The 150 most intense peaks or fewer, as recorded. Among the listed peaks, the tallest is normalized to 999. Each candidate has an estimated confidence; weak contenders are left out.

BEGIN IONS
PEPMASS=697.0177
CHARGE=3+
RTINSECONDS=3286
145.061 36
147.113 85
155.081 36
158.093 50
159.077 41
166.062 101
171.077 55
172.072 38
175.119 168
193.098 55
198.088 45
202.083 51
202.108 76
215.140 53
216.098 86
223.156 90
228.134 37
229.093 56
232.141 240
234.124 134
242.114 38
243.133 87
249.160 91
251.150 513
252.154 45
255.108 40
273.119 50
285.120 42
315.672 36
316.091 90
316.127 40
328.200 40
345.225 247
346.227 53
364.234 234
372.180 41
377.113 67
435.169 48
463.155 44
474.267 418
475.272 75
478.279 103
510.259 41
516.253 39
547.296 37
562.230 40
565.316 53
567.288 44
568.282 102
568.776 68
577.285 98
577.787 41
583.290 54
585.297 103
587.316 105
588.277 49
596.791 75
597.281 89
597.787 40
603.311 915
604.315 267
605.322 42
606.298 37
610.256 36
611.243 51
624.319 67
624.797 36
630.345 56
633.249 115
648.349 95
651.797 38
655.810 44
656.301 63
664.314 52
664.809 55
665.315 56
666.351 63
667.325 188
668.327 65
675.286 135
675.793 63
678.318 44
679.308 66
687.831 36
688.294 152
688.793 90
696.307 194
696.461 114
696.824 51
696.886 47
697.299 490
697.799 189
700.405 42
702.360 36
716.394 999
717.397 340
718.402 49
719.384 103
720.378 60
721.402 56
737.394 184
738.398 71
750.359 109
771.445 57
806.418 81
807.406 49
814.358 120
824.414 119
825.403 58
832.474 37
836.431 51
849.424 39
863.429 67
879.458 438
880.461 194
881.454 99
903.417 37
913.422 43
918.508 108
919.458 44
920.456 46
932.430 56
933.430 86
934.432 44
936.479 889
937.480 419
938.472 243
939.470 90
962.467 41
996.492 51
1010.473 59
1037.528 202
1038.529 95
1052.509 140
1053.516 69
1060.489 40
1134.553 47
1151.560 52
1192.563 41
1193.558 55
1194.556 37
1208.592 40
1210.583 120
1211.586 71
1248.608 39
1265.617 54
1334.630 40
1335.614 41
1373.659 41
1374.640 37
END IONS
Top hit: LHLNSTASGGNTGYLEELGR, 99%
Modifications: none
Calculated monoisotopic mass: 2088.0236 Da
Bond coverage: 17 of 19
Protein match: 2-oxoglutarate dehydrogenase, mitochondrial (OGDC, D7FKZ0)
Protein's organism: Ectocarpus siliculosus
Order taken from the database: L1-H2, S5-T6
Marked peaks:
y6: 716.394
y5: 603.311
y8: 936.479
b2: 251.150
y7: 879.458
y8 isotope: 937.480
y4: 474.267
y6 isotope: 717.397
y5 isotope: 604.315
y3: 345.225
b10: 938.472
y2: 232.141
b3: 364.234
y9: 1037.528
y7 isotope: 880.461
b7: 737.394
y1: 175.119
b11: 1052.509
b13: 1210.583
y5-H2O: 585.297
b7-H2O: 719.384
b4: 478.279
b12-H2O(2+): 568.282
b12(2+): 577.285
y9 isotope: 1038.529
b6-H2O: 648.349
b10 isotope: 939.470
a2: 223.156
b13-NH3(2+): 597.281
int. LE: 243.133
int. NT: 216.098
b8-H2O: 806.418
y4 isotope: 475.272
b13-H2O(2+): 596.791
b7 isotope: 738.398
b13 isotope: 1211.586
b11 isotope: 1053.516
b12-NH3(2+): 568.776
b6: 666.351
int. GGN: 229.093
b13-NH3: 1193.558
y12: 1265.617
int. LE-CO: 215.140
y3 isotope: 346.227
y10: 1151.560
int. NS: 202.083
y1-NH3: 158.093
int. GNT: 273.119
y6 2nd isotope: 718.402
b8-NH3: 807.406
y10-NH3: 1134.553
b10-H2O: 920.456
b2 isotope: 252.154
int. NT-H2O: 198.088
y10-H2O(2+): 567.288
y8-NH3: 919.458
b14-H2O(2+): 678.318
y5 2nd isotope: 605.322
int. AS: 159.077
y9-H2O(2+): 510.259
y13-NH3: 1335.614
b12(2+) isotope: 577.787
b13-H2O: 1192.563
b13-NH3(2+) isotope: 597.787
y11: 1208.592
int. GNT-H2O: 255.108
y13-H2O: 1334.630
int. SGGN: 316.127
y3-NH3: 328.200
int. GN: 172.072
b13-NH3 isotope: 1194.556
int. LN: 228.134
b5-H2O: 547.296
int. SG: 145.061
y12-NH3(2+): 624.797

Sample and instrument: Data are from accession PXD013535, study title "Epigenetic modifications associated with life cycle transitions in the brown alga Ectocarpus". In terms of species, the sample is from Ectocarpus siliculosus. Conditions of this sample: strain: Ec32; material: histones from isolated nuclei; extract: acid-extracted histones, SDS-PAGE gel band, protease digest. The enzyme used for digestion was trypsin. Spectra from Q Exactive HF-X, fragmentation method HCD.